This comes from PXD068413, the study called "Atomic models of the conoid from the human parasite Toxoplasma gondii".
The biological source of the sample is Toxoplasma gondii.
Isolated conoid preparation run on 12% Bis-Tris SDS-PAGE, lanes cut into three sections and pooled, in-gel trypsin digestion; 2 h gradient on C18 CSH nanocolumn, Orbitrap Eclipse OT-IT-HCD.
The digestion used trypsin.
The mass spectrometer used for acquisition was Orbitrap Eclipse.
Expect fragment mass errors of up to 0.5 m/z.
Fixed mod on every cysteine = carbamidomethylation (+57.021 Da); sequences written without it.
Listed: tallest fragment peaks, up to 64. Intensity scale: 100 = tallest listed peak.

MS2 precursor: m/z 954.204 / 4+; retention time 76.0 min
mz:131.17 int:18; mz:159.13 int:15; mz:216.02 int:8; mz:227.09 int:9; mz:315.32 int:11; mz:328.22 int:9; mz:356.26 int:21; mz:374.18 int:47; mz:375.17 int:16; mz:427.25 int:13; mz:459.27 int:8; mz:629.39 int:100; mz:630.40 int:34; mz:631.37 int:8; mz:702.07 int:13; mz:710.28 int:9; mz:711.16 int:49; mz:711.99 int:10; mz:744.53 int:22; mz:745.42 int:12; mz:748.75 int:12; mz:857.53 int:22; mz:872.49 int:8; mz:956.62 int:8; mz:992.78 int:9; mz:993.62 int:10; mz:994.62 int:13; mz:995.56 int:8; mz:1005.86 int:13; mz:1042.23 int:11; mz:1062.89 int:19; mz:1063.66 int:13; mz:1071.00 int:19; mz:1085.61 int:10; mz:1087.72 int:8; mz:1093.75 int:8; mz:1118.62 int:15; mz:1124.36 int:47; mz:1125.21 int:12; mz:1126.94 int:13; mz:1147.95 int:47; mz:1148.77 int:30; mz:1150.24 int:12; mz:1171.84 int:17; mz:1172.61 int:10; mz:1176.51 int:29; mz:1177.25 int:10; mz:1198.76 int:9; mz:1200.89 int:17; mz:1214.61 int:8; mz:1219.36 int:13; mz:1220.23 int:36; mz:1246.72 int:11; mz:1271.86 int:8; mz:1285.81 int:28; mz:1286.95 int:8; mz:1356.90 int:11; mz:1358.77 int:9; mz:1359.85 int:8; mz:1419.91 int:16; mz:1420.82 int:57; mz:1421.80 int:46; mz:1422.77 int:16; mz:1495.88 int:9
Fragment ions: 629.39 (y5), 1420.82 (b29-H2O++), 1124.36 (y31+++), 1147.95 (y21++ or y32+++), 374.18 (b5), 630.40 (y5 isotope), 1176.51 (y22++), 744.53 (y6), 857.53 (y7), 356.26 (b5-H2O), 1062.89 (y19++ or b32+++), 131.17 (a2), 375.17 (b5 isotope), 159.13 (b2), 427.25 (b6-H2O), 745.42 (y6 isotope), 315.32 (y5++), 1085.61 (y9), 1495.88 (y13), 992.78 (y28+++), 1358.77 (y12), 1359.85 (y12 isotope), 216.02 (b3), 1271.86 (y11), 956.62 (y8)
Candidate: SAGSAACSFGHIVAM(ox)GGIDNSNVVHSSVEVLDPQTQR
Probability correct: 99%
Formula: C158H253N49O57S2 | Share of listed intensity explained: 51% | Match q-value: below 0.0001